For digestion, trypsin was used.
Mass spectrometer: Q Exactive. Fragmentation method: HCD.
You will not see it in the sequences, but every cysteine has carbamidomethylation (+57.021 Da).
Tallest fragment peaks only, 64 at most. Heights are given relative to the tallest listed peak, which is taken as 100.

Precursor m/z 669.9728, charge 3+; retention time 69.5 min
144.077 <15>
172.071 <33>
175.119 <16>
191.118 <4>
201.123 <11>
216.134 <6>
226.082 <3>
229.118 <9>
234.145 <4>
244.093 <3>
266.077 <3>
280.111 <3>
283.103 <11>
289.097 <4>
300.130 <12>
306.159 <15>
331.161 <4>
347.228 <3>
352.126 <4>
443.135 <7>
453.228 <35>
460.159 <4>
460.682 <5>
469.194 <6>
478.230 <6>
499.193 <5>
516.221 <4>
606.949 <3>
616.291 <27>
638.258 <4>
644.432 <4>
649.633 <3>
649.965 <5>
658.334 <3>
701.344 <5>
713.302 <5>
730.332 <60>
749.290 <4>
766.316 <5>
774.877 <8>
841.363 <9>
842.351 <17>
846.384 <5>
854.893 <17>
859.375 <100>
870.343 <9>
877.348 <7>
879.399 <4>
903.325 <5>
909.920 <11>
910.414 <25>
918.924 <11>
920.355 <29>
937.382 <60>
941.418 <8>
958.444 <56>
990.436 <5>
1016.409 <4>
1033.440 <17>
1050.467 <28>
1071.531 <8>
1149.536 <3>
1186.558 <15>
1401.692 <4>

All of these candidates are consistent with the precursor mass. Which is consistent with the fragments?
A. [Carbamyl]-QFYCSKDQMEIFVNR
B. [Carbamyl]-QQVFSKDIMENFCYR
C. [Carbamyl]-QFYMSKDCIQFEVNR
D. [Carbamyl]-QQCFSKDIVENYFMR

(D)

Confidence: very likely, 85%
Fragment assignments: 144.077 = a1, 172.071 = b1, 175.119 = y1, 201.123 = internal DI-CO, 216.134 = internal SK, 226.082 = internal EN-H2O, 229.118 = internal DI, 244.093 = internal EN, 283.103 = b2-NH3, 289.097 = internal QC, 300.130 = b2, 306.159 = y2, 331.161 = internal SKD, 443.135 = b3-NH3, 453.228 = y3, 460.159 = b3, 460.682 = b7-NH3++, 469.194 = b7++, 478.230 = internal FSKD, 616.291 = y4, 701.344 = y11++, 713.302 = y5-NH3, 730.332 = y5, 774.877 = y12++, 841.363 = y6-H2O, 842.351 = y6-NH3, 846.384 = y13-NH3++, 854.893 = y13++, 859.375 = y6, 909.920 = y14-H2O++, 910.414 = y14-NH3++, 918.924 = y14++, 920.355 = b7-NH3, 937.382 = b7, 941.418 = y7-NH3, 958.444 = y7, 1033.440 = b8-NH3, 1050.467 = b8, 1071.531 = y8, 1149.536 = b9, 1186.558 = y9, 1401.692 = y11